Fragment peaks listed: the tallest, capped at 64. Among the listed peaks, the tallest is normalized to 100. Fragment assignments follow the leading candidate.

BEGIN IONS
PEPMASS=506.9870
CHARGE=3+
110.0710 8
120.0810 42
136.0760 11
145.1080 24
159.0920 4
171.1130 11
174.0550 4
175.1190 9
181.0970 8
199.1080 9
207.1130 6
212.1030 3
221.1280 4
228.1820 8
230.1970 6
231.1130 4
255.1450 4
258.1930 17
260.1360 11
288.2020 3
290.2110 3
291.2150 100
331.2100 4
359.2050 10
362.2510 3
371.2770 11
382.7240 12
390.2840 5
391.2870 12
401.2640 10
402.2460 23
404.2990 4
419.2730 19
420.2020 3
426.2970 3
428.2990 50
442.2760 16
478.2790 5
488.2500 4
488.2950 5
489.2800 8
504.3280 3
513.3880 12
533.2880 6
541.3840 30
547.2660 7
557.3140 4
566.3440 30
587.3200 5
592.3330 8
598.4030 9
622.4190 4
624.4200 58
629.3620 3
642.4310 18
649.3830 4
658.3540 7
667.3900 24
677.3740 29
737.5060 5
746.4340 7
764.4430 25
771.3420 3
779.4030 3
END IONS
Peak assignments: 291.2150 = y1, 419.2730 = y2, 566.3440 = y3, 667.3900 = y4, 764.4430 = y5, 382.7240 = y5++, 258.1930 = b1, 371.2770 = b2, 428.2990 = b3, 541.3840 = b4, 642.4310 = b5, 401.2640 = y2-H2O, 402.2460 = y2-NH3, 649.3830 = y4-H2O, 746.4340 = y5-H2O, 624.4200 = b5-H2O, 737.5060 = b6-H2O, 230.1970 = a1, 513.3880 = a4, 171.1130 = internal IG, 181.0970 = internal PT-H2O, 199.1080 = internal PT, 120.0810 = F immonium, 145.1080 = cleaved tag
Sequences that fit:
* (+144.10)-LIGITLPTFQK(+144.10) (secure)
Molecular formula: C67[13C]6H123N15[15N]2O17
Mass error: -2.2 ppm
Bonds covered: 10 of 10
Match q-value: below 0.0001

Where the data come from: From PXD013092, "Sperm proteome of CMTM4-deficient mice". Biological source: Mus musculus. Conditions of this sample: material: sperm; itraq mix: Cmtm4 knockout and wild type. Protein cleavage by trypsin. Run on Q Exactive.